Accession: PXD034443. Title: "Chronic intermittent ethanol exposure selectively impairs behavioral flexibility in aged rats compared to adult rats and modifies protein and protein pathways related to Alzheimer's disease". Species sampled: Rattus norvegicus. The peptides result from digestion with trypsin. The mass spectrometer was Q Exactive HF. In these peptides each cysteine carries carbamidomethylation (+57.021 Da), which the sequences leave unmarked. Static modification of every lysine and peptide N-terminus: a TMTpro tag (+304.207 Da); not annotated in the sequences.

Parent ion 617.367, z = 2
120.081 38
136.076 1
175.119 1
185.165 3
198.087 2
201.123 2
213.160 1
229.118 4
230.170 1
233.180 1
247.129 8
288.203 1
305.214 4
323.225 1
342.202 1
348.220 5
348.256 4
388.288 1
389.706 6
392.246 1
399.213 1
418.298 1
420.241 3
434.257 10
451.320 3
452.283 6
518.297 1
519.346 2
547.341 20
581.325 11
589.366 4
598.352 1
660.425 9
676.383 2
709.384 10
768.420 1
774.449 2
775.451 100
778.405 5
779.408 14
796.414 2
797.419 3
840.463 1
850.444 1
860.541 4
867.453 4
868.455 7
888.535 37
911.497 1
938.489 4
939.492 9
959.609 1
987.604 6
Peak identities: b4 = 775.451, b5 = 888.535, b2 = 547.341, b1 = 434.257, b3 = 660.425, y2 = 247.129, b6 = 987.604, y2-H2O = 229.118, a5 = 860.541, cleaved tag = 305.214, int. LV-CO = 185.165, a2 = 519.346, a6 = 959.609, int. LV = 213.160, int. IID = 342.202
Peptide matches:
#1 EIIDLVLD (secure, 98%)
Modified residues: only the fixed ones
Theoretical neutral mass: 1232.7189 Da
Intensity explained: 56%
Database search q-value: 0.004
Precursor neutral mass: 1232.719 Da
Residues whose order the peaks leave open: L7-D8